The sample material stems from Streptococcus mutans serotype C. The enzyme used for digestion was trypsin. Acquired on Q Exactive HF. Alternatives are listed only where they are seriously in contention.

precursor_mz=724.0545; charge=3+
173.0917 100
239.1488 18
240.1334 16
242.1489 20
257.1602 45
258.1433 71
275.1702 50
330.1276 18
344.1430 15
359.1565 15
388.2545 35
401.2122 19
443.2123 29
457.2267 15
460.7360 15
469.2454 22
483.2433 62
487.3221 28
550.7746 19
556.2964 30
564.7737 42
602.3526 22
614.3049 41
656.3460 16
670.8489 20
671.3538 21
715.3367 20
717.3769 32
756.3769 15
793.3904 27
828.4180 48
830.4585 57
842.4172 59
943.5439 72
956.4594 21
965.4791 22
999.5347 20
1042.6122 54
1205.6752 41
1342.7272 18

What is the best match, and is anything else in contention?
TAADNKNIHYVIIDDVIQK
Reliability: 99%

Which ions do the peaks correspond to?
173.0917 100 b2
239.1488 18 ?
240.1334 16 ?
242.1489 20 int(IQ)
257.1602 45 y2-18
258.1433 71 y2-17
275.1702 50 y2
330.1276 18 int(DDV)
344.1430 15 int(IDD)
359.1565 15 b4
388.2545 35 y3
401.2122 19 ?
443.2123 29 int(IDDV)
457.2267 15 int(IIDD)
460.7360 15 ?
469.2454 22 ?
483.2433 62 b9^2+
487.3221 28 y4
550.7746 19 ?
556.2964 30 ?
564.7737 42 b10^2+
602.3526 22 y5
614.3049 41 b11^2+
656.3460 16 ?
670.8489 20 b12^2+
671.3538 21 b12^2+ isotope
715.3367 20 b7
717.3769 32 y6
756.3769 15 ?
793.3904 27 ?
828.4180 48 b8
830.4585 57 y7
842.4172 59 b15^2+
943.5439 72 y8
956.4594 21 ?
965.4791 22 b9
999.5347 20 y17^2+
1042.6122 54 y9
1205.6752 41 y10
1342.7272 18 y11

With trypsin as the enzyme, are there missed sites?
1 skipped, after K6.